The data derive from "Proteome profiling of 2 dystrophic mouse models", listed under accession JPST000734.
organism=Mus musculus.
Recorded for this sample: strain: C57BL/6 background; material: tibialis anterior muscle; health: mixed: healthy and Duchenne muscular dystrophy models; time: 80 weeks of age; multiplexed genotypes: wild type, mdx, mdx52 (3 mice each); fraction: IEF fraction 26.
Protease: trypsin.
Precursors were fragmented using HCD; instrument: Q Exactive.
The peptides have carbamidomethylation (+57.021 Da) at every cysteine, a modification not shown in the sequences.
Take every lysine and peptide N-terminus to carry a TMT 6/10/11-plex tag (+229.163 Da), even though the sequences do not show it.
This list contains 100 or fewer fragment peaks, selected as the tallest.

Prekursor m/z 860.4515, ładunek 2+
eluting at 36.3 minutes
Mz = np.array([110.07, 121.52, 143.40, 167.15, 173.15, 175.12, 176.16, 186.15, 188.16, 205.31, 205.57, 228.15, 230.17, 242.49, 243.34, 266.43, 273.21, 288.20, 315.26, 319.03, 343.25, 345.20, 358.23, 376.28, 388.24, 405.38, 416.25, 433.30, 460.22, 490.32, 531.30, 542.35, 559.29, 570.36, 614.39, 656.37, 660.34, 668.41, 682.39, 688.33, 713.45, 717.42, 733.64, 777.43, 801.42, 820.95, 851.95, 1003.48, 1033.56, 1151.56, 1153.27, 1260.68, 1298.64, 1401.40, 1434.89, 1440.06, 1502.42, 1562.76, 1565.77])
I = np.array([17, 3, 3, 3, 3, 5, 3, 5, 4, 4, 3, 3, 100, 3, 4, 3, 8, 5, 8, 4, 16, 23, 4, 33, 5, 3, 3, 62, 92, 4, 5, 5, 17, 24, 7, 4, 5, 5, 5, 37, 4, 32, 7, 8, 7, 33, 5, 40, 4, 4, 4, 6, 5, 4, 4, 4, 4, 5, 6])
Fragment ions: {"110.07": "imm. H", "230.17": "cleaved tag", "345.20": "b1", "376.28": "y1", "433.30": "y2", "460.22": "b2", "531.30": "a3", "559.29": "b3", "570.36": "y3", "660.34": "a4", "688.33": "b4", "717.42": "y4", "801.42": "b5", "1003.48": "b7", "1260.68": "y9"}
Peptide call: DDVELSDFHGK - confident
Chemical formula: C70[13C]8H120N16[15N]2O25; Precursor mass error: +0.2 ppm; Bonds covered: 9 of 10; Protein: Pyruvate dehydrogenase phosphatase regulatory subunit, mitochondrial (Pdpr, Q7TSQ8); Taxon: Mus musculus; Observed mass: 1718.888 Da; Order not fixed by the main ion series: S6-D7